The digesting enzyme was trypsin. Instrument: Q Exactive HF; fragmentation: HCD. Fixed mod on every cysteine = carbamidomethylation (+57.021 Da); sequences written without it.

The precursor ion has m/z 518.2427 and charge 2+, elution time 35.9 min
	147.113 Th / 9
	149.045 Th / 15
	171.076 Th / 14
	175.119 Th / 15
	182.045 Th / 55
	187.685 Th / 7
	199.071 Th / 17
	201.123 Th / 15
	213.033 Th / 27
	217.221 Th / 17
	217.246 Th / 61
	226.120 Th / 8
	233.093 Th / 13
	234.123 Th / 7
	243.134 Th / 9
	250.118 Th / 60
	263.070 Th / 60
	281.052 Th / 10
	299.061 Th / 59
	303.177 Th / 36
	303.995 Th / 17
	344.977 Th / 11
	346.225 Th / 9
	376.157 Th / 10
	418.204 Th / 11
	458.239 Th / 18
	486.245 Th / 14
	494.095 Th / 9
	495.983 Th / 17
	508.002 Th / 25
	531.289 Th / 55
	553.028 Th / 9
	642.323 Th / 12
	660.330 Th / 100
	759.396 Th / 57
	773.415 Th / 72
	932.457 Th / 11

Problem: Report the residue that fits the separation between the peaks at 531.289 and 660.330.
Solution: Taking the difference yields 129.041, in agreement with glutamate (E), residue mass 129.043.

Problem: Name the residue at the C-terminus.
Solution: R = arginine.

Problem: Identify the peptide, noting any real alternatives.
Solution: {"DM[Oxidation]IELDAGR": "99%"}

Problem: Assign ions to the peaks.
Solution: 175.119 is y1; 303.177 is y3; 418.204 is y4; 531.289 is y5; 660.330 is y6; 773.415 is y7; 263.070 is b2; 376.157 is b3; 642.323 is y6-H2O; 199.071 is b2-CH4SO; 486.245 is precursor-CH4SO 2+

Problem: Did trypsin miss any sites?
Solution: No.

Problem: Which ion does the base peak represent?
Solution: m/z 660.330 is assigned as y6, that is, the last 6 residues (ELDAGR), charge 1+.

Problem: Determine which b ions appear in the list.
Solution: b2 and b3.

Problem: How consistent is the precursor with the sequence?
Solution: Using the theoretical m/z of 518.2424, one obtains an error of +0.6 ppm.